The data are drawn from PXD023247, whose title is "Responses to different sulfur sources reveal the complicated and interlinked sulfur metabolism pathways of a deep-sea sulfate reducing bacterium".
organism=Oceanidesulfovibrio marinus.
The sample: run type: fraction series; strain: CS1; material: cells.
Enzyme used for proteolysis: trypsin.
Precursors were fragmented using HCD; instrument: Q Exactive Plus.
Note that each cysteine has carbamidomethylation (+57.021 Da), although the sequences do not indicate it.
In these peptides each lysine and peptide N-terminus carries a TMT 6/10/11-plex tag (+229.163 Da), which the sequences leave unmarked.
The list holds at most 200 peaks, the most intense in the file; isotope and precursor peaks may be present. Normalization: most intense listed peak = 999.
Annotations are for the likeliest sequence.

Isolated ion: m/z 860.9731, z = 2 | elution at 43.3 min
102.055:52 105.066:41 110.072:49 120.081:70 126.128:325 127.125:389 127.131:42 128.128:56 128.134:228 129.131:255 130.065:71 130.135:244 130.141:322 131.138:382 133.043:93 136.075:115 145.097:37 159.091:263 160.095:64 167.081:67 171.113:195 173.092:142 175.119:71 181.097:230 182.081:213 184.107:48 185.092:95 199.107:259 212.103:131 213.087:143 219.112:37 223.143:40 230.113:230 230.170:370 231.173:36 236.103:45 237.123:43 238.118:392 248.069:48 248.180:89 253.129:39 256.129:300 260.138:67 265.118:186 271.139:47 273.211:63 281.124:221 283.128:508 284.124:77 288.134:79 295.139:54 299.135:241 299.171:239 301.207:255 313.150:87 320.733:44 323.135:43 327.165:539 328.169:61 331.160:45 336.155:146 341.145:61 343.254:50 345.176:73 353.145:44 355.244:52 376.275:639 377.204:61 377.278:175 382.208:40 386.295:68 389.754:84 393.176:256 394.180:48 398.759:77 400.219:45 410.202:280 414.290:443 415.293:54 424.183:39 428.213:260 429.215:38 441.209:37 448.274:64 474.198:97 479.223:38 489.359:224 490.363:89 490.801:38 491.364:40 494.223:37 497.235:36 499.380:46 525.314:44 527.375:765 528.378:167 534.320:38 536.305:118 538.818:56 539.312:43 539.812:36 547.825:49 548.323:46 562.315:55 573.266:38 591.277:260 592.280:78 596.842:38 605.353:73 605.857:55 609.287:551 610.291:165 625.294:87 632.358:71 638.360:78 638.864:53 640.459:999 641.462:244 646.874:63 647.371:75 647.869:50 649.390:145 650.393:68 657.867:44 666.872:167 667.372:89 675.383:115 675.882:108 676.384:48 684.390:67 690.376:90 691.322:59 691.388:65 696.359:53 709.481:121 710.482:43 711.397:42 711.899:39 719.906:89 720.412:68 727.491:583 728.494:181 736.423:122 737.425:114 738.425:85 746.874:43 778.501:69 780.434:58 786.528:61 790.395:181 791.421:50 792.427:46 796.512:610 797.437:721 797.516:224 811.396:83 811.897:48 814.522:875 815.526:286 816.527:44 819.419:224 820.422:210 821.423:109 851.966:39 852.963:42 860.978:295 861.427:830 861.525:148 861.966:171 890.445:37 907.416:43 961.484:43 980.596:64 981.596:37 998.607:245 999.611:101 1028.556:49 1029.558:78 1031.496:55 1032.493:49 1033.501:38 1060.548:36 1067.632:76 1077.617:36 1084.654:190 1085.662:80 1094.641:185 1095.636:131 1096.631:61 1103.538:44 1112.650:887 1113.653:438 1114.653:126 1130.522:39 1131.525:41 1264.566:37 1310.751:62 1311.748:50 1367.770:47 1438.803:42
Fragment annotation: 182.081: y1 +Y; 283.128: y2 +T; 609.287: y6; 907.416: y9 +PSN; 301.207: b1 +A; 414.290: b2 +I; 527.375: b3 +I; 640.459: b4 +I; 727.491: b5 +S; 814.522: b6 +S; 998.607: b8 +PS; 1112.650: b9 +N; 1310.751: b11 +PT; 1367.770: b12 +G; 1438.803: b13 +A; 265.118: y2-H2O; 336.155: y3-H2O; 393.176: y4-H2O; 494.223: y5-H2O; 591.277: y6-H2O; 709.481: b5-H2O; 796.512: b6-H2O; 980.596: b8-H2O; 1094.641: b9-H2O; 273.211: a1; 386.295: a2; 499.380: a3; 786.528: a6; 1084.654: a9; 851.966: p-H2O^2; 145.097: int. AT-CO; 167.081: int. SP-H2O; 171.113: int. PT-CO; 173.092: int. AT; 181.097: int. PT-H2O; 184.107: int. NP-CO; 185.092: int. SP; 199.107: int. PT; 212.103: int. NP; 230.113: int. TGA; 238.118: int. PTG-H2O; 256.129: int. PTG; 281.124: int. PSN-H2O; 295.139: int. NPT-H2O; 299.135: int. PSN; 313.150: int. NPT; 327.165: int. PTGA; 331.160: int. TGAT; 428.213: int. PTGAT; 497.235: int. PSNPT; 136.075: imm Y; 230.170: cleaved tag; 126.128: tag reporter; 127.125: tag reporter; 127.131: tag reporter; 128.128: tag reporter; 128.134: tag reporter; 129.131: tag reporter; 130.135: tag reporter; 130.141: tag reporter; 131.138: tag reporter; 231.173: cleaved tag isotope; 328.169: int. PTGA isotope; 394.180: y4-H2O isotope; 415.293: b2 isotope; 429.215: int. PTGAT isotope; 528.378: b3 isotope; 592.280: y6-H2O isotope; 610.291: y6 isotope; 641.462: b4 isotope; 710.482: b5-H2O isotope; 728.494: b5 isotope; 797.516: b6-H2O isotope; 815.526: b6 isotope; 816.527: b6 2nd isotope; 981.596: b8-H2O isotope; 999.611: b8 isotope; 1085.662: a9 isotope; 1095.636: b9-H2O isotope; 1096.631: b9-H2O 2nd isotope; 1113.653: b9 isotope; 1114.653: b9 2nd isotope; 1311.748: b11 isotope
ID: AIIISSPSNPTGATY
Reliability: 0.99
Monoisotopic mass: 1719.9246 Da
Error: +4.1 ppm
Matched intensity: 62%
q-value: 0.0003
Neutral mass: 1719.932 Da
Specificity: one end was not made by the enzyme